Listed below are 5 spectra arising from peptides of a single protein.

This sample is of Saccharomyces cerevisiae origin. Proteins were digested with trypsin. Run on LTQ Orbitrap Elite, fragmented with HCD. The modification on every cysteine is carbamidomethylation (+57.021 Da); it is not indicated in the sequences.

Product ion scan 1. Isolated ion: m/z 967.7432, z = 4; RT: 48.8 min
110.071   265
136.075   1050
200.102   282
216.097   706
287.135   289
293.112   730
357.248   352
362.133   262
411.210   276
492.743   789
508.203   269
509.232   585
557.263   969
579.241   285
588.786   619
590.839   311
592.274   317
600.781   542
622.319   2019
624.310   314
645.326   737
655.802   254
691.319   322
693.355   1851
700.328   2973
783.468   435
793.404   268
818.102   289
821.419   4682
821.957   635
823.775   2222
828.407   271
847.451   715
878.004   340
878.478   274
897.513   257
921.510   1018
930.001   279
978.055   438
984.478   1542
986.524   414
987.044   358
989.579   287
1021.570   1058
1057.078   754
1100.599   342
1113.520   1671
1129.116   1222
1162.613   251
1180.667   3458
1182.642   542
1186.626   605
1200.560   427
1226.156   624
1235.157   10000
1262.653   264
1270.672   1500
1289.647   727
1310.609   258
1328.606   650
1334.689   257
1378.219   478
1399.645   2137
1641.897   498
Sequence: HEELLAQYESQAPDGSASISLPNHIPSVNPSNKPIK
Assignment confidence: 99%
What each peak is:
H immonium 110.07
Y immonium 136.08
internal AQ 200.10
internal SQ 216.10
internal SQA 287.14
internal YE 293.11
y3 357.25
b7(2+) 411.21
b8(2+) 492.74
internal QYES 508.20
b4 509.23
b9(2+) 557.26
y11(2+) 590.84
b10(2+) 600.78
b5 622.32
b11-H2O(2+) 655.80
b12-H2O(2+) 691.32
b6 693.36
b12(2+) 700.33
y7 783.47
b7 821.42
y24(3+) 823.78
y25(3+) 847.45
y16(2+) 878.00
y8 897.51
y17(2+) 921.51
y18(2+) 978.06
b8 984.48
y19(2+) 1021.57
y20(2+) 1057.08
y21(2+) 1100.60
b9 1113.52
y22(2+) 1129.12
y11 1180.67
y23(2+) 1186.63
b10 1200.56
y24-H2O(2+) 1226.16
y24(2+) 1235.16
y25(2+) 1270.67
b11-H2O 1310.61
b11 1328.61
y26(2+) 1334.69
y27(2+) 1378.22
b12 1399.65
y15 1641.90

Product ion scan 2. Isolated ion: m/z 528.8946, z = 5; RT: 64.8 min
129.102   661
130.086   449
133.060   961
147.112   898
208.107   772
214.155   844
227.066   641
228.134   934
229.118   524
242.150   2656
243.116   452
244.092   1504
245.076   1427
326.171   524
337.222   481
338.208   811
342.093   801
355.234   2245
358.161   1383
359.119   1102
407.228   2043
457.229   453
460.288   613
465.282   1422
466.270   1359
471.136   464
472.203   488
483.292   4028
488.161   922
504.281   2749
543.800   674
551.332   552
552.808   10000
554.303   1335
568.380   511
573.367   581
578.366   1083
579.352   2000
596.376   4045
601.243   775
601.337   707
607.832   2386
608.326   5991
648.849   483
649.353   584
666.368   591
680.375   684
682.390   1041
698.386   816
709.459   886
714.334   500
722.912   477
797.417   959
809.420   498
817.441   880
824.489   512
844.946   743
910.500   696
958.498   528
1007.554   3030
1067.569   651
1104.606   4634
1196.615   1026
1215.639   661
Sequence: QILQILDQDELVQPPLDKFPYK
Assignment confidence: 99%
What each peak is:
y1-H2O 129.10
y1-NH3 130.09
y1 147.11
a2 214.16
internal DE-H2O 227.07
y5(3+) 228.13
internal LD 229.12
b2 242.15
internal DQ 244.09
internal DE 245.08
internal PLD 326.17
b3-H2O 337.22
b3-NH3 338.21
b3 355.23
internal DEL 358.16
internal DQD 359.12
y3 407.23
internal DELV 457.23
b4-H2O 465.28
b4-NH3 466.27
internal LDQD 472.20
b4 483.29
internal DQDE 488.16
y8(2+) 504.28
y9-H2O(2+) 543.80
y9(2+) 552.81
a5 568.38
b5-H2O 578.37
b5-NH3 579.35
b5 596.38
internal PLDKF 601.34
y10-H2O(2+) 607.83
y10-NH3(2+) 608.33
y11(2+) 666.37
y5 682.39
internal PPLDKF 698.39
b6 709.46
y12(2+) 722.91
y6 797.42
b7 824.49
y14(2+) 844.95
y7 910.50
y8 1007.55
b9 1067.57
y9 1104.61
b10 1196.62
y10-NH3 1215.64

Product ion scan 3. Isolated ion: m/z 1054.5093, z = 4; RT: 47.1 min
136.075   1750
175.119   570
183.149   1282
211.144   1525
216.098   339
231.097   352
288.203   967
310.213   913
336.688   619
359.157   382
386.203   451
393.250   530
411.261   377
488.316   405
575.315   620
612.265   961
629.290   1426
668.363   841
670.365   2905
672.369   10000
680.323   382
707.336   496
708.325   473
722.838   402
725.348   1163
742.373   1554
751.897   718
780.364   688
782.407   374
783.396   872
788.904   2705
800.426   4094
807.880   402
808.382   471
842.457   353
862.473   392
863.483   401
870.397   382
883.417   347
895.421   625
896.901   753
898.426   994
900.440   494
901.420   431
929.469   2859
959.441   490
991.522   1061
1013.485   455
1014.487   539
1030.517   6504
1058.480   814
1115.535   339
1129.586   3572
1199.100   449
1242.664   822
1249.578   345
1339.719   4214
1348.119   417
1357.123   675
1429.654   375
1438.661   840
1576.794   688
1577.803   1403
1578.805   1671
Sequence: ISNANEISANTNNTCTISTSKFESQYPIVTEQPSAEIR
Assignment confidence: 99%
What each peak is:
Y immonium 136.08
y1 175.12
internal PI-CO 183.15
internal PI 211.14
internal NT 216.10
internal TE 231.10
y2 288.20
internal PIV 310.21
y6(2+) 336.69
internal TEQ 359.16
b4 386.20
internal PIVT 411.26
y5 575.32
b6-NH3 612.27
b6 629.29
internal PIVTEQ 668.36
y12(2+) 670.37
y6 672.37
b7-NH3 725.35
b7 742.37
y13(2+) 751.90
y7-NH3 783.40
y7 800.43
b9-NH3 883.42
b9 900.44
y8 929.47
y9-NH3 1013.49
b10 1014.49
y9 1030.52
b11 1115.54
y10 1129.59
y21(2+) 1199.10
y11 1242.66
b23(2+) 1249.58
y12 1339.72
b25-H2O(2+) 1348.12
b25(2+) 1357.12
b26-H2O(2+) 1429.65
b26(2+) 1438.66

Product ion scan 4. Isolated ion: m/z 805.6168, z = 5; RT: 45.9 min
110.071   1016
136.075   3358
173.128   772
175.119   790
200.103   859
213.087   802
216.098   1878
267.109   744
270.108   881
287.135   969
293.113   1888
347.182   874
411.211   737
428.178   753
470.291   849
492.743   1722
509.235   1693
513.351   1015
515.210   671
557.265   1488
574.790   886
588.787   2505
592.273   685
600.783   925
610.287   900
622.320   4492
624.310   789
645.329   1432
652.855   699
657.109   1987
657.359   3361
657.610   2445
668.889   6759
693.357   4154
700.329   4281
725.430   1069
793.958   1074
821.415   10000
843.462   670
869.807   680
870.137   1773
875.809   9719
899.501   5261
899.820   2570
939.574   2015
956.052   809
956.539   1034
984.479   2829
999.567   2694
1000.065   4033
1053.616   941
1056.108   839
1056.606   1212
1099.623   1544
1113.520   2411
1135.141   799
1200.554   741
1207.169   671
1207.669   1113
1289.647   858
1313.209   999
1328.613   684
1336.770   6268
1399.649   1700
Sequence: HEELLAQYESQAPDGSASISLPNHIPSVNPSNKPIKR
Assignment confidence: 99%
What each peak is:
H immonium 110.07
Y immonium 136.08
y1 175.12
internal AQ 200.10
internal PD 213.09
internal SQ 216.10
b2 267.11
internal PDG 270.11
internal SQA 287.14
internal YE 293.11
b6(2+) 347.18
b7(2+) 411.21
internal PDGSA 428.18
y8(2+) 470.29
b8(2+) 492.74
b4 509.24
y4 513.35
internal PDGSAS 515.21
b9(2+) 557.27
b10-NH3(2+) 592.27
b10(2+) 600.78
b5 622.32
y12(2+) 668.89
b6 693.36
b12(2+) 700.33
y13(2+) 725.43
y14(2+) 793.96
b7 821.42
y24(3+) 843.46
y25(3+) 875.81
y16(2+) 899.50
y8 939.57
y17(2+) 956.05
b8 984.48
y18(2+) 999.57
y18(2+) isotope 1000.07
y9 1053.62
y19(2+) 1056.11
y19(2+) isotope 1056.61
y20(2+) 1099.62
b9 1113.52
y21(2+) 1135.14
b10 1200.55
y23(2+) 1207.17
y23(2+) isotope 1207.67
y25(2+) 1313.21
b11 1328.61
y12 1336.77
b12 1399.65

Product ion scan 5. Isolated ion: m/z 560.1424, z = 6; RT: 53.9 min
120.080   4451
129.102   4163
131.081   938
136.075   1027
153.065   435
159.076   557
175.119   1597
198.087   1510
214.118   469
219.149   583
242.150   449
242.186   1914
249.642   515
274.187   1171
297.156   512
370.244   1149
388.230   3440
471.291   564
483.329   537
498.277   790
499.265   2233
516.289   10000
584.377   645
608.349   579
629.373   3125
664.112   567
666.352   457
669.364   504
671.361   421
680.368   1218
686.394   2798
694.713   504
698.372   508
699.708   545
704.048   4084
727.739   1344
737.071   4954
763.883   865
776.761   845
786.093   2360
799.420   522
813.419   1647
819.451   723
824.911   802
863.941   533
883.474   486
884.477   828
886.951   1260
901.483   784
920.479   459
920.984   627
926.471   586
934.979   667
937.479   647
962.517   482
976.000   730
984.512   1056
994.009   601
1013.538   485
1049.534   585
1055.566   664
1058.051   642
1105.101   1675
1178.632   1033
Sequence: LKQLTPNEIKELEHLHDAVFVNTGLQNVR
Assignment confidence: 99%
What each peak is:
F immonium 120.08
internal TG-CO 131.08
internal TG 159.08
y1 175.12
internal VN 214.12
internal QL 242.15
b2 242.19
y2 274.19
b3 370.24
y3 388.23
internal KQLT 471.29
b4 483.33
y4-H2O 498.28
y4-NH3 499.27
y4 516.29
b5 584.38
y5 629.37
y6-NH3 669.36
b17(3+) 680.37
y6 686.39
b18(3+) 704.05
b19(3+) 737.07
b20(3+) 786.09
y8-H2O 883.47
y8 901.48
b18(2+) 1055.57
b19(2+) 1105.10
b20(2+) 1178.63

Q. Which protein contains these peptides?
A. SWI/SNF global transcription activator complex subunit SWP82 (SWP82, P43554).

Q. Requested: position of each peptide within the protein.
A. QILQILDQDELVQPPLDKFPYK (45-66), ISNANEISANTNNTCTISTSKFESQYPIVTEQPSAEIR (249-286), HEELLAQYESQAPDGSASISLPNHIPSVNPSNKPIK (345-380), HEELLAQYESQAPDGSASISLPNHIPSVNPSNKPIKR (345-381), LKQLTPNEIKELEHLHDAVFVNTGLQNVR (458-486).

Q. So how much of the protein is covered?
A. Residues covered: 126; residues in the protein: 623; coverage: 20%.